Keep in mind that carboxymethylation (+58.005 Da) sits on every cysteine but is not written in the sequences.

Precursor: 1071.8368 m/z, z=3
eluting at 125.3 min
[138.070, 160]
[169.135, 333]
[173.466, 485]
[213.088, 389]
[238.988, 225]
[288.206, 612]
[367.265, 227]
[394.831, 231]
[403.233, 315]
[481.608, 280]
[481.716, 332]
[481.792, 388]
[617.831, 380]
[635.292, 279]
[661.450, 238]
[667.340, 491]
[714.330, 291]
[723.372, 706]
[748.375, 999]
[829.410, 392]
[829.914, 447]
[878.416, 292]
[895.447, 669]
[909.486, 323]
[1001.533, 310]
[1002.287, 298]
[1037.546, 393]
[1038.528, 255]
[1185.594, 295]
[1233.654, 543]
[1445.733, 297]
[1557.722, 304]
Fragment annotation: 288.206 y2+ +LR, 403.233 y3+ +D, 667.340 y5+ +TY, 1037.546 y8+ +QEL, 1233.654 y10+ +PV, 1445.733 y12+ +PD, 723.372 y12++, 829.410 y14++ +PD, 635.292 b5+, 748.375 b6+ +I, 895.447 b7+ +F, 714.330 b12++, 878.416 b7-NH3+, 213.088 internal PD, 829.914 y14++ isotope
Assignment: RSYNNIFTTSNEEPDPDPVQELTYDLR
ID confidence: highly likely
Modifications: none
Molecular formula: C139H209N37O51
Monoisotopic mass: 3212.4898 Da
Source protein: WD repeat-containing protein 11 (WDR11, Q9BZH6)
Order taken from the database: R1-N5, T8-E12, P14-D15, P16-D17, P18-V19, Q20-L22, T23-Y24, L26-R27

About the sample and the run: The sample originates from Homo sapiens. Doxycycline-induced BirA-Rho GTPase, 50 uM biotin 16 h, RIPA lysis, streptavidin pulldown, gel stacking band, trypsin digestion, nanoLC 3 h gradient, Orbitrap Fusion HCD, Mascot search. Sample details: material: immortalized podocytes, streptavidin pulldown; treatment: BioID bait Cdc42; genotype: wild type. Protease: trypsin. Acquisition instrument: Orbitrap Fusion.